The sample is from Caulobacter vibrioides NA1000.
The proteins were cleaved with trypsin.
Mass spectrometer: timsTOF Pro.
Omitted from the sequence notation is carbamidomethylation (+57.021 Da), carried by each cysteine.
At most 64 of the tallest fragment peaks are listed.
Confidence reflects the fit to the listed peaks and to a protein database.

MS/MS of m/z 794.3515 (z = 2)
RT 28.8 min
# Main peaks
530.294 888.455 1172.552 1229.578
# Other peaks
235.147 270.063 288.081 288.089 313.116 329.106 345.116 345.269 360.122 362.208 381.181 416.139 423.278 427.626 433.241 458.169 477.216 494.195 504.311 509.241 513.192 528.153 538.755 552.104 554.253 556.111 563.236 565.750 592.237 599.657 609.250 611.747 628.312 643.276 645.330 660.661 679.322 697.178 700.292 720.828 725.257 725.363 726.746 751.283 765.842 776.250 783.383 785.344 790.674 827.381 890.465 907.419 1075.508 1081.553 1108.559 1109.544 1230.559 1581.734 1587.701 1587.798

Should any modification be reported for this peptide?
No modification to report.

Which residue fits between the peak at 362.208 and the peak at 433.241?
Gap: 71.033 | Match: alanine (A) | Residue mass: 71.037

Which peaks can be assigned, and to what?
362.208 = y3; 433.241 = y4; 530.294 = y5; 645.330 = y6; 907.419 = y8; 1075.508 = y10; 1172.552 = y11; 1229.578 = y12; 679.322 = y14++; 288.081 = b3; 416.139 = b5; 513.192 = b6; 592.237 = b7-H2O; 785.344 = precursor-H2O++; 1587.701 = precursor; 643.276 = internal-PPADFD

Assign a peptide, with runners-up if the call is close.
DDGAGPPADFDPAQSK [99%]

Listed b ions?
b3, b5 and b6.

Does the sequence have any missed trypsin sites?
No, none.

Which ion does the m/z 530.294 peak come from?
m/z 530.294 = y5; the last 5 residues (PAQSK), charge 1+.